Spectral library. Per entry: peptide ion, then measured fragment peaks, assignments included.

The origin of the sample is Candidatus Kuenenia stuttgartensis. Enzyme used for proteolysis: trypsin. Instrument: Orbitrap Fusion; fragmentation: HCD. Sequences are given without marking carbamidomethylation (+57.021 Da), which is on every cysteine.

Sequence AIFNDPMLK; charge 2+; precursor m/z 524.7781
[120.082,29%] = immonium F
[129.103,5%] = y1-H2O
[130.087,3%] = y1-NH3
[136.077,2%]
[147.114,7%] = y1
[157.134,100%] = a2
[175.120,1%]
[178.054,2%]
[185.130,22%] = b2
[185.166,1%]
[201.107,2%] = int PM-CO
[210.027,7%]
[213.088,1%] = int DP
[217.098,2%]
[229.102,8%] = int PM
[233.166,4%] = int IF-CO
[234.125,1%] = int FN-CO
[242.188,2%] = y2-H2O
[245.094,2%]
[251.104,4%]
[260.198,11%] = y2
[261.161,1%] = int IF
[262.120,5%] = int FN
[287.177,1%]
[292.167,2%]
[327.132,2%] = int NDP
[332.199,1%] = b3
[342.186,8%] = int PML
[344.129,3%] = int DPM
[360.121,1%]
[360.197,1%]
[377.148,8%] = int FND
[382.174,1%]
[391.240,3%] = y3
[424.207,2%] = y7-NH3++
[432.720,3%] = y7++
[441.146,2%]
[445.262,2%]
[457.174,2%]
[457.214,2%] = int DPML
[470.282,2%] = y4-H2O
[474.201,3%] = int FNDP
[488.293,81%] = y4
[490.232,1%] = int IFND
[512.217,1%]
[529.244,3%]
[554.231,1%]
[571.258,3%]
[585.310,2%] = y5-H2O
[588.215,2%]
[603.321,13%] = y5
[605.242,7%]
[647.366,4%]
[673.305,1%]
[690.332,2%]
[700.338,5%] = y6-NH3
[701.300,1%]
[717.364,30%] = y6
[718.327,10%]
[728.333,1%]
[732.433,1%]
[847.407,3%] = y7-NH3
[864.433,98%] = y7
[977.518,1%] = y8
How sure: 99%

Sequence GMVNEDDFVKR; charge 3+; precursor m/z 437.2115
[120.082,47%] = immonium F
[129.103,57%]
[130.087,8%]
[136.077,20%]
[141.067,7%]
[141.103,10%]
[147.114,15%]
[157.135,8%]
[161.075,90%] = a2
[169.098,16%]
[169.135,7%]
[173.130,65%]
[173.472,7%]
[175.120,81%] = y1
[178.055,6%]
[181.062,8%]
[186.125,11%] = int VN-CO
[189.070,47%] = b2
[197.093,13%]
[197.130,12%]
[199.073,14%]
[199.182,13%]
[201.125,26%]
[203.123,11%]
[214.120,25%] = int VN
[215.140,11%]
[216.099,26%] = int NE-CO
[226.084,13%] = int NE-H2O
[227.068,8%]
[235.109,9%]
[244.094,19%] = int NE
[272.137,9%]
[275.181,14%] = y4++
[286.189,10%] = y2-NH3
[288.205,9%]
[303.216,32%] = y2
[332.694,12%] = y5++
[342.095,7%]
[348.190,15%]
[390.208,11%] = y6++
[402.285,37%] = y3
[445.724,34%] = y7-H2O++
[454.730,13%] = y7++
[459.722,13%]
[461.274,12%]
[493.741,9%]
[503.238,24%] = y8-NH3++
[511.752,35%] = y8++
[549.354,63%] = y4
[561.285,7%] = y9++
[574.360,6%]
[575.318,28%]
[586.366,7%]
[626.366,29%]
[664.381,57%] = y5
[674.387,58%]
[761.398,11%] = y6-H2O
[779.409,100%] = y6
[890.442,16%] = y7-H2O
[908.453,61%] = y7
[918.437,19%]
[1005.469,16%] = y8-NH3
[1022.496,33%] = y8
[1033.464,17%]
How sure: 99%

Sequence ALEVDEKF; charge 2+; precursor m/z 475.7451
[120.082,11%] = immonium F
[129.103,45%]
[157.135,100%] = a2
[166.087,5%] = y1
[175.120,1%]
[178.054,1%]
[183.114,9%]
[183.150,2%]
[185.130,37%] = b2
[187.109,4%] = int VD-CO
[191.119,2%]
[201.125,5%] = int EV-CO
[211.109,5%] = int EV-H2O
[211.145,1%]
[215.104,3%] = int VD
[215.140,5%] = int LE-CO
[217.083,1%] = int DE-CO
[219.114,1%]
[222.125,2%]
[229.120,2%] = int EV
[240.136,26%] = int EK-H2O
[243.135,7%] = int LE
[245.078,11%] = int DE
[246.158,10%]
[258.146,5%] = int EK
[277.156,2%] = y2-NH3
[294.183,24%] = y2
[314.173,7%] = b3
[326.137,10%] = int EVD-H2O
[337.153,4%]
[339.241,1%]
[343.187,2%]
[344.147,8%] = int EVD
[355.163,6%] = int DEK-H2O
[373.174,6%] = int DEK
[405.216,9%] = y3-H2O
[423.226,15%] = y3
[427.185,1%]
[437.169,1%]
[445.196,2%]
[452.326,2%]
[454.232,1%]
[455.180,2%]
[458.202,1%]
[472.243,2%] = int VDEK
[473.191,5%] = int EVDE
[520.243,3%] = y4-H2O
[538.254,18%] = y4
[547.254,2%]
[565.265,1%]
[583.276,1%]
[588.314,4%]
[601.286,3%]
[619.314,1%] = y5-H2O
[637.323,19%] = y5
[685.367,4%]
[723.409,2%]
[730.345,2%]
[731.396,1%]
[735.427,2%]
[741.419,8%]
[748.356,12%] = y6-H2O
[766.367,30%] = y6
[879.451,3%] = y7
How sure: 99%

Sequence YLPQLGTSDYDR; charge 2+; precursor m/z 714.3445
[129.103,3%]
[136.077,32%] = immonium Y
[160.044,2%]
[173.093,3%]
[175.120,17%] = y1
[178.055,4%]
[182.082,8%]
[183.078,5%]
[198.125,15%] = int PQ-CO
[200.104,8%]
[210.027,4%]
[214.156,2%] = int QL-CO
[226.120,85%] = int PQ
[242.152,2%] = int QL
[244.094,3%]
[249.161,40%] = a2
[253.120,5%]
[277.156,9%] = b2
[311.210,2%]
[312.140,2%]
[330.150,2%]
[339.205,24%] = int LPQ
[343.983,2%]
[357.179,3%]
[396.227,3%] = int PQLG
[401.188,2%]
[443.191,4%]
[453.212,19%] = y3
[502.269,3%] = b4
[510.230,2%]
[518.742,10%] = y9-H2O++
[527.747,2%] = y9++
[556.276,2%]
[558.755,3%]
[567.269,7%] = y10-H2O++
[567.762,21%] = y10-NH3++
[568.240,4%] = y4
[576.274,70%] = y10++
[582.263,6%]
[632.816,2%] = y11++
[648.340,3%]
[655.273,14%] = y5
[672.409,2%]
[699.335,3%]
[745.328,3%]
[756.321,12%] = y6
[795.332,3%] = y7-H2O
[813.343,86%] = y7
[847.436,5%]
[873.422,3%]
[890.978,5%]
[908.417,5%] = y8-H2O
[926.428,100%] = y8
[929.547,3%]
[977.427,4%]
[986.510,2%]
[1036.476,2%] = y9-H2O
[1037.461,11%] = y9-NH3
[1054.487,18%] = y9
[1075.531,2%]
[1133.530,2%] = y10-H2O
[1134.529,2%] = y10-H2O isotope
[1151.541,56%] = y10
[1229.596,3%]
How sure: 99%

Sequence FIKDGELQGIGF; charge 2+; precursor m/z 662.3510
[120.082,43%] = immonium F
[129.103,30%]
[130.264,8%]
[130.408,8%]
[136.076,14%]
[138.530,9%]
[138.533,8%]
[138.630,9%]
[143.119,20%]
[147.612,9%]
[157.618,8%]
[157.622,8%]
[166.087,33%] = y1
[168.676,8%]
[171.114,11%]
[173.471,21%]
[177.103,18%]
[178.054,39%]
[180.941,9%]
[194.587,8%]
[194.593,8%]
[194.599,8%]
[201.125,9%]
[209.851,8%]
[210.011,8%]
[210.027,100%]
[212.022,32%]
[223.109,64%] = y2
[226.969,9%]
[226.976,9%]
[233.166,35%] = a2
[246.278,10%]
[258.146,8%]
[261.161,10%] = b2
[268.151,9%]
[268.161,9%]
[268.369,9%]
[293.084,10%]
[293.323,8%]
[299.173,14%] = int LQG
[461.212,8%]
[461.714,20%]
[475.220,8%]
[494.761,9%] = b9++
[509.739,22%]
[510.241,56%]
[537.306,11%]
[543.279,12%]
[564.276,9%]
[635.312,9%]
[671.340,12%]
[676.403,16%]
[690.349,11%] = b6
[728.361,28%]
[775.471,9%]
[803.433,12%] = b7
[841.446,13%]
[884.386,10%]
[922.421,8%]
[931.493,12%] = b8
[988.515,51%] = b9
[991.546,16%]
[1063.548,14%] = y10
[1101.599,9%] = b10
How sure: 99%